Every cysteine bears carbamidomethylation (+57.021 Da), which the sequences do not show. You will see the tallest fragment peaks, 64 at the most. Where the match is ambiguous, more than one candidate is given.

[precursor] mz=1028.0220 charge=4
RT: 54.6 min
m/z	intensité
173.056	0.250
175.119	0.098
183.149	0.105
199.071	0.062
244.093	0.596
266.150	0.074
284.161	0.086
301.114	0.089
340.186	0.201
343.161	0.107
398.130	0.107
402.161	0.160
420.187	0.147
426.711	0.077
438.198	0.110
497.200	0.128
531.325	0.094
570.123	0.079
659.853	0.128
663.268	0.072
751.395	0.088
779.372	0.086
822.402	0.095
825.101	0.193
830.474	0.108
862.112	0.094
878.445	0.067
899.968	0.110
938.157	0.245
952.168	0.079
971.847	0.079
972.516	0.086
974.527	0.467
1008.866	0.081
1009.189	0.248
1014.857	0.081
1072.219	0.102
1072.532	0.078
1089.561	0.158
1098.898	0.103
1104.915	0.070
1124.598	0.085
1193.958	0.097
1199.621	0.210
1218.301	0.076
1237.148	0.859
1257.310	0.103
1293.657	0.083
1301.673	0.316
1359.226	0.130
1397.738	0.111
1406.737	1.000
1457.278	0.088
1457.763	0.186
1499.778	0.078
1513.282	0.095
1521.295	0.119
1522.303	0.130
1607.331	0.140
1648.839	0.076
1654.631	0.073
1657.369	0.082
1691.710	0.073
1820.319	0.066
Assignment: DGAVNGPSVVGDQTPIEPQTSIERLTETKDGSGLEEKVR
Certainty: high
Mods: none; Molecular formula: C172H286N50O66; Theoretical neutral mass: 4108.0560 Da; Mass error: +0.7 ppm; Matched intensity: 65%; Bonds covered: 18 of 38; Protein: Nuclear autoantigenic sperm protein (NASP, P49321); Taxon: Homo sapiens; Neutral mass: 4108.059 Da; Order not fixed by the main ion series: D1-G2, G6-V9, G11-D12, P15-I16, P18-Q19, T20-E27, T28-K29, G31-S32, G33-E35, E36-V38
Labelled peaks:
- y1, 175.119
- y4, 531.325
- y7, 830.474
- y9, 974.527
- y10, 1089.561
- y12²⁺, 659.853
- y20²⁺, 1124.598
- y22²⁺, 1237.148
- y22³⁺, 825.101
- y23²⁺, 1301.673
- y25²⁺, 1406.737
- y25³⁺, 938.157
- y26²⁺, 1457.278
- y26³⁺, 971.847
- y27²⁺, 1521.295
- y29²⁺, 1607.331
- y30³⁺, 1104.915
- y34³⁺, 1218.301
- b2, 173.056
- b3, 244.093
- b4, 343.161
- y10-NH3, 1072.532
- y25-H2O²⁺, 1397.738
- b6-NH3, 497.200
- b9-H2O, 779.372
- b10-H2O, 878.445
- int(PSV-H2O), 266.150
- int(PSV), 284.161
- int(GDQ), 301.114
- int(PIE), 340.186
- int(GDQT), 402.161

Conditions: Source organism: Homo sapiens. Recorded for this sample: clinical group: histologically normal; time: fetal; material: ovary; extract: basic reversed-phase peptide fractionation; method: basic reversed-phase fractionation, LTQ Orbitrap Elite; fraction: 04. Digestion enzyme: trypsin. MS2 fragmentation method: HCD.